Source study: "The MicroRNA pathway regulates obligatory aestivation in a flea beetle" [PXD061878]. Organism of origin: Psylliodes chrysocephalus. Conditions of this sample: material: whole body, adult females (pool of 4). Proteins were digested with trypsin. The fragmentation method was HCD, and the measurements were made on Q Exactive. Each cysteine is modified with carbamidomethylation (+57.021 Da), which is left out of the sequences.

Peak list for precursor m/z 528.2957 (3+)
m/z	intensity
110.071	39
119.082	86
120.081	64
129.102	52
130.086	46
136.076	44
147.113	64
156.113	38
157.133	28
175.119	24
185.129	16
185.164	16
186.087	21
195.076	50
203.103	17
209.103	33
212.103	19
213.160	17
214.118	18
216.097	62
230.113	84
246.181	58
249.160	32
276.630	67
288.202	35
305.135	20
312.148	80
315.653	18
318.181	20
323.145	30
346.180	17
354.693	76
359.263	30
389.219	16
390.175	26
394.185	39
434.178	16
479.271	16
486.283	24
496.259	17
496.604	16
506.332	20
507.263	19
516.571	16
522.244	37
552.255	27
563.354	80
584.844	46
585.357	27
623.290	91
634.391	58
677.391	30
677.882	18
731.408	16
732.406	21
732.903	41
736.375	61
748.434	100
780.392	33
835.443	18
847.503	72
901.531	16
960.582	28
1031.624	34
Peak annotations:
y7	748.434
b6	623.290
b2	230.113
y5	563.354
b6^2+	312.148
y8	847.503
b5^2+	276.630
y1	147.113
imm(F)	120.081
b7	736.375
y2	246.181
y6	634.391
y1-H2O	129.102
y11^2+	584.844
y1-NH3	130.086
y14-NH3^2+	732.903
internal NAHA	394.185
imm(H)	110.071
y10	1031.624
internal AH	209.103
y13^2+	677.391
internal NAH	323.145
y3	359.263
y9	960.582
internal AI-CO	157.133
b5	552.255
internal NAGF	390.175
internal NA	186.087
internal GFL	318.181
y4	506.332
b2-H2O	212.103
b8	835.443
internal VN	214.118
internal IV	213.160
internal AI	185.129
internal IV-CO	185.164
internal AGFL	389.219
y7-NH3	731.408
First choice: TQNAHAIVNAGFLVK
Reliability: 0.99
Modified residues: none
Elemental formula: C71H115N21O20
Calculated monoisotopic mass: 1581.8627 Da
Precursor mass error: +1.6 ppm
Share of listed intensity explained: 67%
Protein's organism: Psylliodes chrysocephalus
Residues whose order the peaks leave open: T1-Q2, N3-A4